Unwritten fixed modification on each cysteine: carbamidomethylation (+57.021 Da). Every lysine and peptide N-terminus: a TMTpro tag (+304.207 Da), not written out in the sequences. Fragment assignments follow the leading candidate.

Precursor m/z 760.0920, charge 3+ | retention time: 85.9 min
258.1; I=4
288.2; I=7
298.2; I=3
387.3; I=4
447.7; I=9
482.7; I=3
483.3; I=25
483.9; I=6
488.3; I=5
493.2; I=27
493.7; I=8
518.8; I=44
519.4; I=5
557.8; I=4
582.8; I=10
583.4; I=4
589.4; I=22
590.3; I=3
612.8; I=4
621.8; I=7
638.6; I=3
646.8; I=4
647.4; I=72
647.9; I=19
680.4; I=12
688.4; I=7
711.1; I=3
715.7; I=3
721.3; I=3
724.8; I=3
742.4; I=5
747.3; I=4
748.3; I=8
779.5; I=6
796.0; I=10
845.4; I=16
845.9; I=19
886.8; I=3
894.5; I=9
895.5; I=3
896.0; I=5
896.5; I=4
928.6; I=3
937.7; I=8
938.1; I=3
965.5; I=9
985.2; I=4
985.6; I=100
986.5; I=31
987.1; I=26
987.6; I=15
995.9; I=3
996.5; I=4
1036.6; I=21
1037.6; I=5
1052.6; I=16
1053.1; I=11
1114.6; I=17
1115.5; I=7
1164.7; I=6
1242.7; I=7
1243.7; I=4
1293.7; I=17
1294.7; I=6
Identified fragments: y2 = 288.2 | y3 = 387.3 | y4 = 488.3 | y5 = 589.4 | y6 = 688.4 | y9 = 985.6 | y9++ = 493.2 | y10 = 1114.6 | y10++ = 557.8 | y11 = 1242.7 | y11++ = 621.8 | b3 = 680.4 | b4 = 779.5 | b5 = 894.5 | b5++ = 447.7 | b6 = 965.5 | b6++ = 483.3 | b7 = 1036.6 | b7++ = 518.8 | b8 = 1164.7 | b8++ = 582.8 | b9 = 1293.7 | b9++ = 647.4 | b12++ = 796.0 | b13++ = 845.9 | b14++ = 896.0 | b16++ = 995.9 | b17++ = 1052.6 | y7-NH3 = 742.4 | y11-H2O++ = 612.8 | b15-H2O++ = 937.7 | b16-H2O++ = 987.1 | y5 isotope = 590.3 | b5 isotope = 895.5 | y9 isotope = 986.5 | b7 isotope = 1037.6 | y10 isotope = 1115.5 | y11 isotope = 1243.7 | b9 isotope = 1294.7
First choice: YLVVDAAQEPEAVTTVIR
Probability correct: 0.99
Matched intensity: 81%; Protein: Thymidylate kinase (tmk, A0A291QD58); Protein positions: 685-702; Taxon: Streptomyces formicae; Neutral mass: 2277.254 Da; Residues whose order the peaks leave open: Y1-V3, P10-A12

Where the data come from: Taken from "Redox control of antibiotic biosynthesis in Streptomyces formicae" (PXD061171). Sample origin: Streptomyces formicae. Recorded for this sample: material: whole-cell biomass; medium: SFM agar; time: 5 days growth. Cleavage enzyme: trypsin. Mass spectrometer: Orbitrap Eclipse. Fragmentation method: CID. Fragment masses are of low resolution, good to about 0.5 m/z.